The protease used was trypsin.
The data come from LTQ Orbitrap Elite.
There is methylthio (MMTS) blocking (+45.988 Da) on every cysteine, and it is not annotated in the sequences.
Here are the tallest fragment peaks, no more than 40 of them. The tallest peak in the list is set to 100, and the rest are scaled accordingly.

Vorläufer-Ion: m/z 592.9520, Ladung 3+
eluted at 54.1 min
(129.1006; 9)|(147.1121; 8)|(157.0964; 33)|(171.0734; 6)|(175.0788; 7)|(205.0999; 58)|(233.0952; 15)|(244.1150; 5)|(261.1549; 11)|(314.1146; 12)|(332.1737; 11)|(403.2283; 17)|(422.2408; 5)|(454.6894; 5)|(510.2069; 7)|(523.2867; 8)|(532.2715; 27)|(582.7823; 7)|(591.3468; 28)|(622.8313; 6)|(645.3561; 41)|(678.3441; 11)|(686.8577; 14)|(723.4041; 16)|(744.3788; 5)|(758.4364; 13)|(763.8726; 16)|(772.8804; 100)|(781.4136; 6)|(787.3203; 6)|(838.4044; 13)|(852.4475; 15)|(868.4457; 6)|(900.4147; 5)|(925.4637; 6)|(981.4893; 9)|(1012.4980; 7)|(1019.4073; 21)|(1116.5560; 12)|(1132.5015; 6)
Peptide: TMGDQKDDQILEAANK [near certain, 99%]
Mods: none | Molecular formula: C72H121N21O29S | Theoretical neutral mass: 1775.8360 Da | Precursor error: -1.0 ppm | Share of listed intensity explained: 67% | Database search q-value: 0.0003 | Measured neutral mass: 1775.834 Da
Annotation:
mz,ion
147.1121,y1
261.1549,y2
403.2283,y4
532.2715,y5
645.3561,y6
758.4364,y7
1116.5560,y10
622.8313,y11++
686.8577,y12++
744.3788,y13++
772.8804,y14++
838.4044,y15++
233.0952,b2
1019.4073,b9
510.2069,b9++
1132.5015,b10
129.1006,y1-H2O
678.3441,y12-NH3++
763.8726,y14-H2O++
205.0999,a2